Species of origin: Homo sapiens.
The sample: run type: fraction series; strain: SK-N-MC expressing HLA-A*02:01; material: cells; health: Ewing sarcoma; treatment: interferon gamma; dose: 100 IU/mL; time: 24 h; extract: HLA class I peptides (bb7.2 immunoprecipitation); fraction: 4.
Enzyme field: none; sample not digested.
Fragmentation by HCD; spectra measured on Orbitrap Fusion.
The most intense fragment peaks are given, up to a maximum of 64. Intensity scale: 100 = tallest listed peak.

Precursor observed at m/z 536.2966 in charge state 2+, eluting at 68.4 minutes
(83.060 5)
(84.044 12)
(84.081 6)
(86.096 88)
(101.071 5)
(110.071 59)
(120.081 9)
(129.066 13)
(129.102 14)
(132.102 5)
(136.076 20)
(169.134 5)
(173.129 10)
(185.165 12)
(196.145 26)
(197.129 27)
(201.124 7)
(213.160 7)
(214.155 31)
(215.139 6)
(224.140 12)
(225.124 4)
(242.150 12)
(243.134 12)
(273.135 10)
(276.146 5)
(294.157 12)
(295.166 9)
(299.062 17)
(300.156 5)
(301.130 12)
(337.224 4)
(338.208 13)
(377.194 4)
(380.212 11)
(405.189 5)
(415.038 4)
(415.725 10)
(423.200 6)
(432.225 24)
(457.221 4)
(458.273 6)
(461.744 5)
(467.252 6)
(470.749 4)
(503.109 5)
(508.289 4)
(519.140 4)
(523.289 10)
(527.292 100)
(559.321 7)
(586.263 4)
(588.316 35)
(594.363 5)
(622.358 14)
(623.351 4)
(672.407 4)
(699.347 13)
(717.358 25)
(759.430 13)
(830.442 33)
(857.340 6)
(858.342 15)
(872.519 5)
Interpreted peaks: 84.044 (E-H2O immonium), 86.096 (L/I immonium), 101.071 (a1), 110.071 (H immonium), 132.102 (y1), 136.076 (Y immonium), 214.155 (a2), 215.139 (internal LE-CO), 224.140 (b2-H2O), 225.124 (b2-NH3), 242.150 (b2), 243.134 (internal LE), 273.135 (internal HY-CO), 294.157 (internal GVH), 295.166 (y2), 300.156 (internal LEG), 301.130 (internal HY), 337.224 (b3-H2O), 338.208 (b3-NH3), 380.212 (b7-H2O^2+), 415.725 (y7^2+), 423.200 (internal EGVH), 432.225 (y3), 457.221 (internal GVHY), 461.744 (b8-H2O^2+), 467.252 (b4-NH3), 470.749 (b8^2+), 523.289 (b5-H2O), 527.292 (parent-H2O^2+), 588.316 (y5), 622.358 (b6-H2O), 699.347 (y6-H2O), 717.358 (y6), 830.442 (y7)
Peptide candidates:
* QILEGVHYL - 99%
Modified residues: none
Formula: C50H78N12O14
Matched intensity: 71%
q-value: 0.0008
Source protein: Mitogen-activated protein kinase kinase kinase 2 (MAP3K2, Q9Y2U5)
Organism: Homo sapiens
Stretches of unproven order: Q1-I2, G5-V6